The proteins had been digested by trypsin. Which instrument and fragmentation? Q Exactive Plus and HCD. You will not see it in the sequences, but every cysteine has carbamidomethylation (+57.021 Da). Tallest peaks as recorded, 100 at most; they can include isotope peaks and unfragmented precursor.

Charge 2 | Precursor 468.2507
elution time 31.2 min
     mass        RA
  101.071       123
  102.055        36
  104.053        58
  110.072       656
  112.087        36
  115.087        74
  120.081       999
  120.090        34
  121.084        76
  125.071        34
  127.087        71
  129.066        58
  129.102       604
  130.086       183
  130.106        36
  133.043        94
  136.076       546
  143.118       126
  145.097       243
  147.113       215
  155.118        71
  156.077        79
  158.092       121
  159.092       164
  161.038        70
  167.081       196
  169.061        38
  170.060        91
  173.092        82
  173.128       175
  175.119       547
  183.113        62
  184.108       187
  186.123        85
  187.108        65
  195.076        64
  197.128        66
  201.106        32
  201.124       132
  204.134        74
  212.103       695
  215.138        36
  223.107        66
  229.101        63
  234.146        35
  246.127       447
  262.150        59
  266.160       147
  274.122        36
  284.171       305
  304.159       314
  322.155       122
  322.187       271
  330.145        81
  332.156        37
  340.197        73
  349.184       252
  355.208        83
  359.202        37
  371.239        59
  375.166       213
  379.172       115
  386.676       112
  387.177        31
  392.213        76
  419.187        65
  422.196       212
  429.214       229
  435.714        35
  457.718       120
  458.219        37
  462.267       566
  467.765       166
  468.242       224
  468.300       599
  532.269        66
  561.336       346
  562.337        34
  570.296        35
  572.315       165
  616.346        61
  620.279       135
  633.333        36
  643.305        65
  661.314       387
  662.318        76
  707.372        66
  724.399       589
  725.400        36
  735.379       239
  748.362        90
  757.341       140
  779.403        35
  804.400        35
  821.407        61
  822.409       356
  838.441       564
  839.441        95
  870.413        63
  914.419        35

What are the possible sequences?
PNYVLSSR (near certain, 99%)

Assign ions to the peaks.
imm. R-NH3 (112.087); imm. Y (136.076); y1-NH3 (158.092); y1 (175.119); a2 (184.108); b2-NH3 (195.076); b2 (212.103); y2 (262.150); y3-NH3 (332.156); y3 (349.184); b3 (375.166); y4 (462.267); y5 (561.336); y5 isotope (562.337); b5-NH3 (570.296); y6-NH3 (707.372); y6 (724.399); y6 isotope (725.400); y7 (838.441); y7 isotope (839.441)

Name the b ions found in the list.
b2 and b3.

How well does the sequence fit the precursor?
The error is -0.4 ppm, given a calculated m/z of 468.2509.

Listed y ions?
y1, y2, y3, y4, y5, y6 and y7.